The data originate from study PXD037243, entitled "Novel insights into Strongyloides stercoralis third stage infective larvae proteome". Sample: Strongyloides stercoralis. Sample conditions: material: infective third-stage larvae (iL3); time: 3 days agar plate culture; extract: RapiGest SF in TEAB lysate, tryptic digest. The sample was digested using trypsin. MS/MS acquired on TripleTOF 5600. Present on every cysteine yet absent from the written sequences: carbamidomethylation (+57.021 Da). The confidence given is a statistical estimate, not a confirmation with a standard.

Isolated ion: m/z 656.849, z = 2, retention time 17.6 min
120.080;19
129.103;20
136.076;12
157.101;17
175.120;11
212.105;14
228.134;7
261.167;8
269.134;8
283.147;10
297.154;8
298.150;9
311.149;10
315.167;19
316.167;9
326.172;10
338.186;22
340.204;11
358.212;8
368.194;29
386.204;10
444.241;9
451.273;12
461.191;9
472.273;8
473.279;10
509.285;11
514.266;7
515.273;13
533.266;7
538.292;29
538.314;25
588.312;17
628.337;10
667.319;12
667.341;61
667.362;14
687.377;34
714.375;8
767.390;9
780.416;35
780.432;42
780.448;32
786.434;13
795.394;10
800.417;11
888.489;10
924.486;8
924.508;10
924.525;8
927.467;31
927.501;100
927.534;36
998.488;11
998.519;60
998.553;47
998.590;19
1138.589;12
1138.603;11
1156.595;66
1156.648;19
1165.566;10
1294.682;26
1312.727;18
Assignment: GVGTAFLESLYR (prob. 99%)
Calculated monoisotopic mass: 1311.6823 Da | From protein: Calcium-binding mitochondrial carrier protein Aralar1 (A0A0K0ETK8) | Residues: 381-392 | Protein's organism: Strongyloides stercoralis | Measured neutral mass: 1311.683 Da | Stretches of unproven order: G3-T4
Fragment assignments: 927.50 (y7), 1156.60 (y10), 667.34 (y5), 998.52 (y8), 780.43 (y6), 368.19 (b5-H2O), 538.29 (y4), 338.19 (y2), 129.10 (a2), 120.08 (immonium F), 315.17 (b4), 136.08 (immonium Y), 451.27 (y3), 1138.59 (b11), 175.12 (y1), 386.20 (b5), 628.34 (y11^2), 297.15 (b4-H2O), 358.21 (a5), 533.27 (b6)